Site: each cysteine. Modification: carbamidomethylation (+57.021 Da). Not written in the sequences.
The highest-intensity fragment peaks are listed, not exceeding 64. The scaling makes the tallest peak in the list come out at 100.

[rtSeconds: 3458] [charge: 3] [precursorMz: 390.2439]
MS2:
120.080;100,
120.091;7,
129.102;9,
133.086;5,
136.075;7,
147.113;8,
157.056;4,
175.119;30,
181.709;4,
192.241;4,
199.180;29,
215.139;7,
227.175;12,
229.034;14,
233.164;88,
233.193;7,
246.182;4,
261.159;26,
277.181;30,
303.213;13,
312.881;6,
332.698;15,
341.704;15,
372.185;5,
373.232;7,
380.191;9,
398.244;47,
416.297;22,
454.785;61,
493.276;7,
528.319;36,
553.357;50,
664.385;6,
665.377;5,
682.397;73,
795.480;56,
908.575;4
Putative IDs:
1) LFLLEHLKR [very strong]
Formula: C56H93N15O12 | Monoisotopic mass: 1167.7128 Da | Explained intensity: 88% | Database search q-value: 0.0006 | Organism: Homo sapiens | Termini: one end was not made by the enzyme | Stretches of unproven order: none
Fragment matches:
- y1, 175.12
- y2, 303.21
- y3, 416.30
- y4, 553.36
- y4^2, 277.18
- y5, 682.40
- y5^2, 341.70
- y6, 795.48
- y6^2, 398.24
- y7, 908.58
- y7^2, 454.79
- y8^2, 528.32
- b2, 261.16
- y5-18, 664.39
- y5-17, 665.38
- y5-18^2, 332.70
- a2, 233.16
- internal LL-28, 199.18
- internal LL, 227.18
- internal LEH, 380.19
- internal LLEH, 493.28
- imm F, 120.08

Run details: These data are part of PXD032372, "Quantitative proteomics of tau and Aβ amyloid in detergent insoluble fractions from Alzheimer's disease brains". The analysed material came from Homo sapiens. Sample conditions: material: frontal cortex; clinical group: Alzheimer's disease. Proteins were proteolysed with trypsin. Fragmentation by HCD; spectra measured on Orbitrap Eclipse.